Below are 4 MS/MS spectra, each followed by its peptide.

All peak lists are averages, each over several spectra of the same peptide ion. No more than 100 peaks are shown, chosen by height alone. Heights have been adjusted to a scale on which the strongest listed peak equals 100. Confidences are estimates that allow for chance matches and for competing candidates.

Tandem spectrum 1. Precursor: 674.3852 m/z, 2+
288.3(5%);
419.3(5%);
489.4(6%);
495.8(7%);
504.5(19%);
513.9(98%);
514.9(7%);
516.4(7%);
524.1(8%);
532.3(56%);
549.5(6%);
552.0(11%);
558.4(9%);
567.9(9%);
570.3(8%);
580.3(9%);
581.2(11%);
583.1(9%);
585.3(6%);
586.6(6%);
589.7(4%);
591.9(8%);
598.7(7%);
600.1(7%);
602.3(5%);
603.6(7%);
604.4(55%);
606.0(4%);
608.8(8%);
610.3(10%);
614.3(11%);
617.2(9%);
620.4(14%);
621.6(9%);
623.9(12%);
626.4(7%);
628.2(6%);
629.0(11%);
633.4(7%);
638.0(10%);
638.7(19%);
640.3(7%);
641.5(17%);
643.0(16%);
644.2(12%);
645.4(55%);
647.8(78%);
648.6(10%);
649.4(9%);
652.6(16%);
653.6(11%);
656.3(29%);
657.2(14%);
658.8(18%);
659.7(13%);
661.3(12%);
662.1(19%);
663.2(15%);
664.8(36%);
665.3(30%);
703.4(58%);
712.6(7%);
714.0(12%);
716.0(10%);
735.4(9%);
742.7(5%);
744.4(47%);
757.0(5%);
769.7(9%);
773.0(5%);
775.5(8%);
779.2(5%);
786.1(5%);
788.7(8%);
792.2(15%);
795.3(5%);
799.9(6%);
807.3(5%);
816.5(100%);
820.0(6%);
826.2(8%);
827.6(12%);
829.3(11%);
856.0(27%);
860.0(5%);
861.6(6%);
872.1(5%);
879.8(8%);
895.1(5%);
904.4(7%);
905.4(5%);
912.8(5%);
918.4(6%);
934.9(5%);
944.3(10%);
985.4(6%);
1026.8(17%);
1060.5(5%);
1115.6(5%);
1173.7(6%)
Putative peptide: Q(-17.03)PIPIIVDSNLR, near certain
Annotation:
ion	m/z
y(2)	288.3
b(4)	419.3
y(4)	489.4
y(9)(2+)	513.9
b(5)	532.3
y(5)	604.4
b(6)	645.4
prec-H2O(2+)	665.3
y(6)	703.4
b(7)	744.4
y(7)	816.5
b(10)	1060.5
b(11)	1173.7

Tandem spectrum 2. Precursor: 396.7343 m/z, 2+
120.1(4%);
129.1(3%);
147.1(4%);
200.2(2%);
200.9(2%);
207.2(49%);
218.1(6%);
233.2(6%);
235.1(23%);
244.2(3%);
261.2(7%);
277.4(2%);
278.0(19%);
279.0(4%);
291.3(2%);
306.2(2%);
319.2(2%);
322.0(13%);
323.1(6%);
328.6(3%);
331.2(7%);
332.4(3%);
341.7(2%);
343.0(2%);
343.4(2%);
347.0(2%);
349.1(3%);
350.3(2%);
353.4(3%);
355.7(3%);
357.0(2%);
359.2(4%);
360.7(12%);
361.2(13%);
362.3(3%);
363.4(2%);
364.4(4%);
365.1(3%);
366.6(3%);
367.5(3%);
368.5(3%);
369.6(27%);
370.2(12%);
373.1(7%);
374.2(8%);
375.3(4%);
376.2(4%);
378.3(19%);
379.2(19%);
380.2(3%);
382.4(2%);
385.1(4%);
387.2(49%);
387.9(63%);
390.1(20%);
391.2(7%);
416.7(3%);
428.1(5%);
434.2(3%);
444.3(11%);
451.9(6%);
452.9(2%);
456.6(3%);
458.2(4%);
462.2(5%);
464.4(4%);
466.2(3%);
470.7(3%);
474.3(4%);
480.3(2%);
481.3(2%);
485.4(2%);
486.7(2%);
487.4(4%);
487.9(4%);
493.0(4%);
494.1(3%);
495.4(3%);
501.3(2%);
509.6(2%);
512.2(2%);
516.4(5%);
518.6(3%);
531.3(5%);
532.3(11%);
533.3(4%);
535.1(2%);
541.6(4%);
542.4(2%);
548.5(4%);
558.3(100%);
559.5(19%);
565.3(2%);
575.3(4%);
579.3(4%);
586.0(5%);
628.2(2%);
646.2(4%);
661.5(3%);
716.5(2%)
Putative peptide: SFNIIAK, near certain
Annotation:
ion	m/z
Imm-F	120.1
y(1)-H2O	129.1
y(1)	147.1
a(2)	207.2
y(2)	218.1
b(2)	235.1
b(3)	349.1
prec-H2O(2+)	387.9
y(4)	444.3
b(4)	462.2
y(5)	558.3
b(5)	575.3
b(6)-H2O	628.2

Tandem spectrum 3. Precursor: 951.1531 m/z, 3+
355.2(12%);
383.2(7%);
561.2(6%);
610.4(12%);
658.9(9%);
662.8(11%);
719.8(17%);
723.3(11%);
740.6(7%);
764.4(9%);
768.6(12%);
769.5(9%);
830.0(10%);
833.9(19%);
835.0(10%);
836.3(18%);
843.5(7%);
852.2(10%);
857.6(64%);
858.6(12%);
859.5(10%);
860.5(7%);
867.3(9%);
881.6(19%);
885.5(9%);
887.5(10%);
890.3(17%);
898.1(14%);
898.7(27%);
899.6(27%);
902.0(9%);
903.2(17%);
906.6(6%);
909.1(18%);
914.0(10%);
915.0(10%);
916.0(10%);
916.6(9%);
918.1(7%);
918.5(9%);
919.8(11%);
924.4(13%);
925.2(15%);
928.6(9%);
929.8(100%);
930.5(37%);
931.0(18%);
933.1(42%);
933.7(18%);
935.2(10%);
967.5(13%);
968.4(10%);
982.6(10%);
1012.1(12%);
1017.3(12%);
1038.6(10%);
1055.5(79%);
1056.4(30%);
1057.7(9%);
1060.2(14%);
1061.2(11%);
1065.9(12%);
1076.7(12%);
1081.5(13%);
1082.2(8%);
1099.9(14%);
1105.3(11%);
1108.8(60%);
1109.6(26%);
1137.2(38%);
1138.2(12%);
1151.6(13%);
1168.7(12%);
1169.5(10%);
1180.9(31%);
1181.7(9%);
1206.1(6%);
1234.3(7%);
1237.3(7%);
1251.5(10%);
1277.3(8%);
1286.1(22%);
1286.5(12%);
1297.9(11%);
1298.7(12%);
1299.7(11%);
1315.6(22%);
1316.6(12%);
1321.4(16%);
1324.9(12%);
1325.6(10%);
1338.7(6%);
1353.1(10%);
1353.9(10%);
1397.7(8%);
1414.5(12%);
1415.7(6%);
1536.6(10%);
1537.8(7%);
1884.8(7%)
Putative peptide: LPAPLSGPPPQPGDIVFSNPM(+15.99)LGGPDHK, near certain
Annotation:
ion	m/z
y(6)	610.4
b(14)(2+)	662.8
b(15)(2+)	719.8
y(7)	723.3
y(14)(2+)	764.4
y(25)(3+)	857.6
y(9)	967.5
y(9) M+1	968.4
b(20)-H2O(2+)	982.6
b(11)-NH3	1038.6
b(11)	1055.5
b(11) M+1	1056.4
y(20)(2+)	1060.2
y(10)	1081.5
y(21)(2+)	1108.8
y(22)(2+)	1137.2
y(11)-NH3	1151.6
y(11)	1168.7
y(11) M+1	1169.5
y(23)(2+)	1180.9
y(24)(2+)	1237.3
y(25)(2+)	1286.1
y(12)	1315.6
y(12) M+1	1316.6
y(26)(2+)	1321.4
b(27)(2+)	1353.1
y(13)-NH3	1397.7
y(13)	1414.5
y(13) M+1	1415.7
b(19)	1884.8

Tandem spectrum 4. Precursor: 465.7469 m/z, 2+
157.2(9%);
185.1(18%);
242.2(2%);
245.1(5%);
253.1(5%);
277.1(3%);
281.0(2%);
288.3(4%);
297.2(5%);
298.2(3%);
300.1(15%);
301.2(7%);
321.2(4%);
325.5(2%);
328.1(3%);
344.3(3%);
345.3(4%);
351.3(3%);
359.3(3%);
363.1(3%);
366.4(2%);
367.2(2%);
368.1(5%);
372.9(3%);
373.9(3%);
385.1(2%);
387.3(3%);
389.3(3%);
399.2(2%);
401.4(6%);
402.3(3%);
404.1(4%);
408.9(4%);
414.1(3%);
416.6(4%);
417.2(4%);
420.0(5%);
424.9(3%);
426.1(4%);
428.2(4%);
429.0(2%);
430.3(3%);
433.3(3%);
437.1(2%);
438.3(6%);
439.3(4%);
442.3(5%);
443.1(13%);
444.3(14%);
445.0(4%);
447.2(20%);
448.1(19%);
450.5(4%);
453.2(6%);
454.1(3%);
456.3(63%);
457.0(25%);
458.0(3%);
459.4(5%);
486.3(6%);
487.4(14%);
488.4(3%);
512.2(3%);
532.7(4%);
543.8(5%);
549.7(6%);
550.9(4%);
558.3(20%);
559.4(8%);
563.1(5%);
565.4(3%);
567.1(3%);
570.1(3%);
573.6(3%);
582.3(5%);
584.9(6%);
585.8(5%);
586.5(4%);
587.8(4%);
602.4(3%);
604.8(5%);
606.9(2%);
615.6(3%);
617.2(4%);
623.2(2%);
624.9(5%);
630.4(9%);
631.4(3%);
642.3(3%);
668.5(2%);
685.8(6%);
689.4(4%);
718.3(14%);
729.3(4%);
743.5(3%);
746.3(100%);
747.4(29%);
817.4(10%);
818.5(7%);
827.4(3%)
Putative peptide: LAGMAWGPK, near certain
Annotation:
ion	m/z
a(2)	157.2
b(2)	185.1
b(3)	242.2
b(5)	444.3
prec-H2O(2+)	456.3
y(4)	487.4
y(4) M+1	488.4
y(5)	558.3
y(5) M+1	559.4
b(6)	630.4
b(6) M+1	631.4
y(6)	689.4
y(7)	746.3
y(7) M+1	747.4
y(8)	817.4

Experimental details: The origin of the sample is Schizosaccharomyces pombe. Fragmentation = CID. Fragment tolerance: 0.5 m/z.